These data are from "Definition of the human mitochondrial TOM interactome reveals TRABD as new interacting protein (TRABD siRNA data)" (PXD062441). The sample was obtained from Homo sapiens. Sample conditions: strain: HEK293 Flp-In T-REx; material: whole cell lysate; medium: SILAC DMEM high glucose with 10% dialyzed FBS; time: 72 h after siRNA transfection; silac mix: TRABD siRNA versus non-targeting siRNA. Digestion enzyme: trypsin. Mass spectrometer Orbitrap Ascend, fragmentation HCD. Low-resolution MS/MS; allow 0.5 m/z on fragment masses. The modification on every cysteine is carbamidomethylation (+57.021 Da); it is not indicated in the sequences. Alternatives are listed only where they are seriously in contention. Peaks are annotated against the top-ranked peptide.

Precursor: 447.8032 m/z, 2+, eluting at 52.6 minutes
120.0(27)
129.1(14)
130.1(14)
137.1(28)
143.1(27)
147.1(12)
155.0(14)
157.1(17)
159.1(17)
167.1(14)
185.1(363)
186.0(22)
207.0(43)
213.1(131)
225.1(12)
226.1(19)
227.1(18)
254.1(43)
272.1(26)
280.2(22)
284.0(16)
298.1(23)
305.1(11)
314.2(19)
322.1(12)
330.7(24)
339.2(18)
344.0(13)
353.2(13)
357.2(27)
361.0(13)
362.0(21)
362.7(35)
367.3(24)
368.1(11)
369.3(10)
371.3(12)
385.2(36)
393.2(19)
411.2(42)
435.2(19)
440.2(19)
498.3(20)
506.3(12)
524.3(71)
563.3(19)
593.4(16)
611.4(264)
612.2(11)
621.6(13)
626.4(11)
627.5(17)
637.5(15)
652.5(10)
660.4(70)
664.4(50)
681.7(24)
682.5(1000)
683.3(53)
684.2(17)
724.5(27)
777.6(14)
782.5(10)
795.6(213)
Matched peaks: [(185.1, "y1 or a2"), (213.1, "b2"), (280.2, "y2-H2O"), (298.1, "y2"), (411.2, "y3"), (524.3, "y4"), (611.4, "y5"), (664.4, "y6-H2O"), (682.5, "y6"), (683.3, "y6 M+1"), (795.6, "y7")]
ID: VLASLIIR[Label:13C(6)15N(4)]
Confidence: 0.99
Competing matches: n/a
Molecular formula: C35[13C]6H77N7[15N]4O10
Precursor mass error: -2.1 ppm
Bond coverage: 6 of 7
Species: Homo sapiens
Residues whose order the peaks leave open: I7-R8